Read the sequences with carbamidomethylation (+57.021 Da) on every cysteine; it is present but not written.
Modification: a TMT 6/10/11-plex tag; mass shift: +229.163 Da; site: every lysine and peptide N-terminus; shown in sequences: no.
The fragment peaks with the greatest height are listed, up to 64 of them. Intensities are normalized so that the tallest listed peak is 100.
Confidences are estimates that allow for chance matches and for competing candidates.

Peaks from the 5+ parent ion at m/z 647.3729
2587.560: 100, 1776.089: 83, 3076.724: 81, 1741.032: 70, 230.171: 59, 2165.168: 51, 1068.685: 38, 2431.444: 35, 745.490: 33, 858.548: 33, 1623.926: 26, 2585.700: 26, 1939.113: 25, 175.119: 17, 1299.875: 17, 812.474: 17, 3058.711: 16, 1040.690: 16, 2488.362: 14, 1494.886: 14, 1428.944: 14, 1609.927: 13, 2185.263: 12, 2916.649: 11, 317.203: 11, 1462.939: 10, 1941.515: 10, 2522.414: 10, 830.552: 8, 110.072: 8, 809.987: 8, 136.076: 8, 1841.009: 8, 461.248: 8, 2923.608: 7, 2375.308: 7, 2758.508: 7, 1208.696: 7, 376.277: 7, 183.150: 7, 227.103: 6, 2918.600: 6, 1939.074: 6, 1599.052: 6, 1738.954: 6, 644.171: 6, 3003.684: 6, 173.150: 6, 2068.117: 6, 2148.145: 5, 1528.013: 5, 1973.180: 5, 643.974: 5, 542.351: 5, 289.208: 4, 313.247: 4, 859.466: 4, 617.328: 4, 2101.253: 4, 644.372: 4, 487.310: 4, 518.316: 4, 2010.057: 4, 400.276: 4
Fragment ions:
- y1 +R, 175.119
- y4 +VKN, 745.490
- y9, 1623.926
- y9 2+, 812.474
- y12 +VTD, 1939.074
- y13 +E, 2068.117
- y14 +P, 2165.168
- y16 +PL, 2375.308
- y19 +PSK, 2916.649
- b1 +S, 317.203
- b4 +PSK, 858.548
- b6 +PL, 1068.685
- b10, 1494.886
- b11 +D, 1609.927
- b12 +E, 1738.954
- b16, 2488.362
- b19 +VKN, 3058.711
- y14-NH3, 2148.145
- a1, 289.208
- a4, 830.552
- a6, 1040.690
- precursor-NH3 5+, 643.974
- int PSK, 542.351
- immonium Y, 136.076
- intact tag, 230.171
- precursor-NH3 5+ M+1, 644.171
- precursor-NH3 5+ M+2, 644.372
Candidate: SPSKPLPEVTDEYKNDVKNR - 99%
Formula: C132[13C]16H242N32[15N]4O43
Explained intensity: 41%
From protein: Lupus La protein (SSB, P05455)
Location: 92-111
Neutral mass: 3231.828 Da

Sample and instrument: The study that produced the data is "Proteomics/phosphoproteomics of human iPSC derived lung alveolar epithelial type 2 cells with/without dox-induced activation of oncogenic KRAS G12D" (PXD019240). The sample comes from Homo sapiens. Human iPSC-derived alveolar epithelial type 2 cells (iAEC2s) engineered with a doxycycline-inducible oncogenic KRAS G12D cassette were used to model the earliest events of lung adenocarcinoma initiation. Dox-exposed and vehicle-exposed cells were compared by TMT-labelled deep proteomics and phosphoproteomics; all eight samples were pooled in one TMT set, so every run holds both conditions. The sample: strain: iPSC line with NKX2-1 GFP and SFTPC tdTomato reporters; material: iPSC-derived alveolar epithelial type 2 cells; genotype: doxycycline-inducible KRAS G12D in AAVS1; extract: whole proteome; tmt mix: doxycycline vs vehicle. Digestion was done with trypsin. For these measurements the instrument was Q Exactive HF-X. The peak lists were processed by MaxQuant, which moves fragments of known charge to their 1+ m/z.